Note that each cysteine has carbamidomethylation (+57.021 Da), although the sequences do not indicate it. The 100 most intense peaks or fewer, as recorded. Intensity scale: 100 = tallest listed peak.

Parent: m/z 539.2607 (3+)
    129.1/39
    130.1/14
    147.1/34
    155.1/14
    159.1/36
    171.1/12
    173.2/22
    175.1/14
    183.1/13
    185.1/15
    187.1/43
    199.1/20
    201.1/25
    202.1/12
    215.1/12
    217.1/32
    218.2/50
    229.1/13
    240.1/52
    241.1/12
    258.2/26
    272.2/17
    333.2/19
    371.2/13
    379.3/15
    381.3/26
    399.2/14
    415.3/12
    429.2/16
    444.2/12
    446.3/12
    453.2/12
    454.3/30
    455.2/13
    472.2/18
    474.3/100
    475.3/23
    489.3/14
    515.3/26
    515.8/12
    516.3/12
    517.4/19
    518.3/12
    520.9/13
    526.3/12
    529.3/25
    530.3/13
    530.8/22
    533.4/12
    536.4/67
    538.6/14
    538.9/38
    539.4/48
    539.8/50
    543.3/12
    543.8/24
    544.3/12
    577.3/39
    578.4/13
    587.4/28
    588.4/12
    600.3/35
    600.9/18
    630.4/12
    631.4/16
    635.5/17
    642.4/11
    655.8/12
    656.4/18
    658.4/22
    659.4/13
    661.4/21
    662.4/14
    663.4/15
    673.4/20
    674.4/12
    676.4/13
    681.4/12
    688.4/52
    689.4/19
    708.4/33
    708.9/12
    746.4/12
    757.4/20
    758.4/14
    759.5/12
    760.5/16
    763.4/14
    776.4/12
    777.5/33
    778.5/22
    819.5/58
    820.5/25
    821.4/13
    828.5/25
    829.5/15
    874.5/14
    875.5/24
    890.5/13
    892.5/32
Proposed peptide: EASELGHDTVMLDAK [very strong]
Formula: C67H110N18O26S
Theoretical neutral mass: 1614.7559 Da
Intensity explained: 22%
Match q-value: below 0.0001
Source protein: Lysine biosynthesis enzyme LysX (Nmar_1288, A9A1K5)
Taxon: Nitrosopumilus maritimus
Observed mass: 1614.760 Da
Residues the ladder does not order: E1-A2, S3-E4
Interpreted peaks: 129.1 [y1-H2O], 147.1 [y1], 183.1 [b2-H2O], 201.1 [b2], 218.2 [y2], 333.2 [y3], 399.2 [b4-H2O], 446.3 [y4], 515.3 [y9 2+], 543.8 [y10 2+], 577.3 [y5], 578.4 [y5 13C], 600.3 [y11 2+], 642.4 [b12 2+], 658.4 [y6-H2O], 676.4 [y6], 708.4 [y13 2+], 777.5 [y7], 892.5 [y8]

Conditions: Sample species: Nitrosopumilus maritimus SCM1. For digestion, trypsin was used. Which instrument? Orbitrap Fusion. Fragment tolerance: 0.5 m/z.